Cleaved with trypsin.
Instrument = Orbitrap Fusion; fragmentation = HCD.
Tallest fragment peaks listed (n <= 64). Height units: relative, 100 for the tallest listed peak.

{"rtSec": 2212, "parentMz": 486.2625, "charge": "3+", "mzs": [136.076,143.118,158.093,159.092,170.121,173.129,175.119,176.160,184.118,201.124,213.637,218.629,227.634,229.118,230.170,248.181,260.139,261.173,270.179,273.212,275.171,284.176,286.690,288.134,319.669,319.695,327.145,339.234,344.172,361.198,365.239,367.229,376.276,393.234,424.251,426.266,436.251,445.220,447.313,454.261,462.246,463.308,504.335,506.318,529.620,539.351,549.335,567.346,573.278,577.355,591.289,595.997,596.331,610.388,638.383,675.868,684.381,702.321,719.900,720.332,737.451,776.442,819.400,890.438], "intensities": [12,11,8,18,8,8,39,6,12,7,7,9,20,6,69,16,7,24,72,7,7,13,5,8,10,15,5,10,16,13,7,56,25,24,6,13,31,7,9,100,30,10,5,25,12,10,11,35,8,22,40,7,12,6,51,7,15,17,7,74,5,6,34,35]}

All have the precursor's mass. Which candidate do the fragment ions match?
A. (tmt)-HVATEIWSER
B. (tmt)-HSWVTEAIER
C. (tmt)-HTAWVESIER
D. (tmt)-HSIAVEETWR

D ((tmt)-HSIAVEETWR). b and y ions with a match: 6 for A, 5 for B, 3 for C and 16 for D.

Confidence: 99%
Matched peaks:
m/z 158.093: y1-NH3
m/z 159.092: imm W
m/z 173.129: internal-SI-CO
m/z 175.119: y1
m/z 184.118: b1 2+
m/z 201.124: internal-SI
m/z 218.629: b2-H2O 2+
m/z 227.634: b2 2+
m/z 229.118: internal-VE
m/z 230.170: cleaved tag
m/z 260.139: internal-TW-CO
m/z 275.171: b3-H2O 2+
m/z 284.176: b3 2+
m/z 288.134: internal-TW
m/z 319.695: b4 2+
m/z 339.234: a1
m/z 344.172: y2-NH3
m/z 361.198: y2
m/z 367.229: b1
m/z 426.266: a2
m/z 436.251: b2-H2O
m/z 445.220: y3-NH3
m/z 454.261: b2
m/z 462.246: y3
m/z 539.351: a3
m/z 549.335: b3-H2O
m/z 567.346: b3
m/z 573.278: y4-H2O
m/z 591.289: y4
m/z 610.388: a4
m/z 638.383: b4
m/z 702.321: y5-H2O
m/z 720.332: y5
m/z 737.451: b5
m/z 819.400: y6
m/z 890.438: y7